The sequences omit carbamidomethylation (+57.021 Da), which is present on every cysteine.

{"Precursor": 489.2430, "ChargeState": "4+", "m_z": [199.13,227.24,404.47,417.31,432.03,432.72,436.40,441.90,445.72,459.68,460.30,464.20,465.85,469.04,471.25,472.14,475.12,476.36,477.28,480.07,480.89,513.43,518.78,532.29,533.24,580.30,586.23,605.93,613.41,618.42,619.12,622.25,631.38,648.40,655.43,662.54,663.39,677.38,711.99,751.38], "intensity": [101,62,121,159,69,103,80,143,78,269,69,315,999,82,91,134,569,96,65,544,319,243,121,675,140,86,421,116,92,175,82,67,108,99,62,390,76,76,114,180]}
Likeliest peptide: TPSDAEQHKTDIVDGVNK (confidence 0.99)
Formula: C81H132N24O32 | Precursor mass error: -0.5 ppm | Share of listed intensity explained: 47% | Cleavages seen: 9 of 17 | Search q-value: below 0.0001 | From protein: non-specific serine/threonine protein kinase (A0A8W8LQI9) | Organism: Magallana gigas | Order not fixed by the main ion series: S3-D4, Q7-D11, G15-K18
What each peak is: 417.31 y4; 532.29 y5; 631.38 y6; 677.38 y12^2; 518.78 y14^3; 586.23 y16^3; 618.42 y17^3; 199.13 b2; 472.14 b5; 605.93 b11^2; 404.47 b11^3; 662.54 b12^2; 441.90 b12^3; 711.99 b13^2; 475.12 b13^3; 613.41 y11^2 or y6-H2O; 533.24 y5+i

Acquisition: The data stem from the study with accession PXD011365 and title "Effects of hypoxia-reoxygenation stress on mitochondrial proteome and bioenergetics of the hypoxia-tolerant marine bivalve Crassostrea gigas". Organism: Magallana gigas. Sample details: material: gill mitochondria; extract: phosphoprotein-enriched mitochondrial proteins. The peptides result from digestion with trypsin. Low-resolution MS/MS; allow 0.5 m/z on fragment masses.